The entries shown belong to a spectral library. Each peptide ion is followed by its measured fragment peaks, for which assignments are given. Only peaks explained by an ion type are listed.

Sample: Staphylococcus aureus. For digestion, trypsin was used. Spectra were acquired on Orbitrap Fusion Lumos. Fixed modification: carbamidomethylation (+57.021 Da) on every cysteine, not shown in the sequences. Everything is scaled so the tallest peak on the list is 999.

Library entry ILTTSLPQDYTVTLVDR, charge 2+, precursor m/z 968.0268
175.118 22 y1
199.180 27 a2
227.175 39 b2
328.221 14 b3
341.148 11 PQD internal
498.290 26 b5-H2O
603.346 18 y5
702.413 10 y6
803.468 15 y7
1081.552 54 y9
1132.571 13 b10
1209.606 13 y10
1289.646 15 y11-NH3
1306.665 999 y11
1419.747 50 y12
1506.785 100 y13
1607.828 21 y14
1708.885 29 y15
Match confidence: 99%